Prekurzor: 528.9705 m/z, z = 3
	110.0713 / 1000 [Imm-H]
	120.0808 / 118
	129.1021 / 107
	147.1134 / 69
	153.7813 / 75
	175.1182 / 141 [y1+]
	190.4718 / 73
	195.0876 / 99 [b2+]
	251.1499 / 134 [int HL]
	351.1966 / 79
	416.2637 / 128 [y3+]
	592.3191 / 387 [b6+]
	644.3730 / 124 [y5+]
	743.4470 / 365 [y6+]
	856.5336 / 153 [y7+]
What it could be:
1. HGVLNAHLVLDQLR (99%)
Molecular formula: C70H117N23O19
Calculated monoisotopic mass: 1583.8896 Da
Mass error: +0.0 ppm
Bond coverage: 7 of 13
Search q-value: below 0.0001
Protein: Non-muscle myosin heavy chain II (nmy-2, Q22869)
Position in protein: 696-709
Neutral mass: 1583.890 Da
Order taken from the database: H1-G2, V3-A6, L10-D11, Q12-L13

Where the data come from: Species: Caenorhabditis elegans. Conditions of this sample: material: whole animals, neuronal proteins labelled by TurboID; genotype: pan-neuronal pkc-1(A160E) gain of function; pan-neuronal TurboID; time: young adult; extract: streptavidin-enriched proteins, total peptides. Proteins were digested with trypsin. MS instrument: Q Exactive HF | fragmentation: HCD.